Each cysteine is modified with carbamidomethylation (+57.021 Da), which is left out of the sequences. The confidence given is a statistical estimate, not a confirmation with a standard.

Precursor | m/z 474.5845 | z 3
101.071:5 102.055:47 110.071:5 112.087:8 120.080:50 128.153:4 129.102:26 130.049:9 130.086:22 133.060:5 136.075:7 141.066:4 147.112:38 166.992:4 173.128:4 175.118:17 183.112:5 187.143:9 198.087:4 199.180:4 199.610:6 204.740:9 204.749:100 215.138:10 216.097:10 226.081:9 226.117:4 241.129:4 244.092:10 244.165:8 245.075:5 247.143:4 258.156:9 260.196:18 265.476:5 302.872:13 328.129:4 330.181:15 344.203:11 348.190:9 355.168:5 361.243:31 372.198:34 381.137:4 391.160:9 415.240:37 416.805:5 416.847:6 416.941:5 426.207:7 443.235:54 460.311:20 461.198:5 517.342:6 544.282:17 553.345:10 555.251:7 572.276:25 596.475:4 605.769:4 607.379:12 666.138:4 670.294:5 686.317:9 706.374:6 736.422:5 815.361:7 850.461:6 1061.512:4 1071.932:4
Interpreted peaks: E immonium at 102.055, R-17 immonium at 112.087, F immonium at 120.080, y1-18 at 129.102, y1-17 at 130.086, y1 at 147.112, TI-28 internal at 187.143, TN-18 internal at 198.087, TI internal at 215.138, TN internal at 216.097, EN-18 internal at 226.081, b2-17 at 241.129, EN internal at 244.092, FV internal at 247.143, b2 at 258.156, y2 at 260.196, FVT-18 internal at 330.181, a3 at 344.203, FVT internal at 348.190, b3-17 at 355.168, y3 at 361.243, b3 at 372.198, NEF internal at 391.160, a4 at 415.240, b4-17 at 426.207, b4 at 443.235, y4 at 460.311, a5 at 544.282, b5-17 at 555.251, b5 at 572.276, y5 at 607.379, b6 at 686.317, y6 at 736.422, b7 at 815.361, y7 at 850.461
Suggested sequence: RTNAENEFVTIK
Estimated probability: 99%
PTMs: none
Formula: C61H100N18O21
Calculated mass: 1420.7310 Da
Bonds covered: 10 of 11
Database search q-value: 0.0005
Precursor neutral mass: 1420.732 Da

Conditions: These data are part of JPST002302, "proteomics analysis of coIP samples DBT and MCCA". The sample was taken from Mus musculus. The sample: treatment: anti-DBT antibody pull-down. Digest: trypsin. Peptides were fragmented with HCD and the spectra were recorded on Q Exactive.